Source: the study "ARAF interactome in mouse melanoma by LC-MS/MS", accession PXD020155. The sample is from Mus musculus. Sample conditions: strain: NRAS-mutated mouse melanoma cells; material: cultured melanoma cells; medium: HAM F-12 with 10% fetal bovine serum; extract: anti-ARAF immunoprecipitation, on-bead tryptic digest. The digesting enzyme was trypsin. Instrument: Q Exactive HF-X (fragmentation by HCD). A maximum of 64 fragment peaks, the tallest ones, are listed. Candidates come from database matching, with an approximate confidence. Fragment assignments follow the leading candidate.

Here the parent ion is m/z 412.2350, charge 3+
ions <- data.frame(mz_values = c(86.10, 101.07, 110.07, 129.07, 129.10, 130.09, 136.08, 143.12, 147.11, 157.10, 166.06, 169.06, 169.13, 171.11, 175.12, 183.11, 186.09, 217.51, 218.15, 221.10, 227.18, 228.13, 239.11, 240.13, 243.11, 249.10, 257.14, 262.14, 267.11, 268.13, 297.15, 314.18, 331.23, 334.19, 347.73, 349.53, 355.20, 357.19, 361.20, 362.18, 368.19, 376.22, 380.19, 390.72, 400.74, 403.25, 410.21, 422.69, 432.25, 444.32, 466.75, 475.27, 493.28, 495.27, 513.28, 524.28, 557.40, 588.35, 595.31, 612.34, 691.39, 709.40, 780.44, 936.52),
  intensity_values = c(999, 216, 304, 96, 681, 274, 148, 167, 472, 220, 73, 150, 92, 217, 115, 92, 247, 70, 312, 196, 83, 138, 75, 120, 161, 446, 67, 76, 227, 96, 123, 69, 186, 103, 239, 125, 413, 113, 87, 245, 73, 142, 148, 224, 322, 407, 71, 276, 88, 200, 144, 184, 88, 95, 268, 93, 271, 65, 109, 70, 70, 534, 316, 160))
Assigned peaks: immonium L/I (86.10), immonium Q (101.07), immonium H (110.07), y1-H2O (129.10), y1-NH3 (130.09), a2 (143.12), y1 (147.11), b2 (171.11), internal GVA (228.13), internal GQG (243.11), y4++ (257.14), internal PVH (334.19), y6++ (355.20), y3 (376.22), y7++ (390.72), y4-H2O (495.27), y4 (513.28), y10-NH3++ (524.28), y5 (612.34), y6-H2O (691.39), y6 (709.40), y7 (780.44), y9 (936.52)
Likeliest peptide: LGQGVAPVHTQK, probability 99%
Chemical formula: C54H91N17O16
Precursor error: +0.2 ppm
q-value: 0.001
Protein's organism: Mus musculus
Neutral mass: 1233.683 Da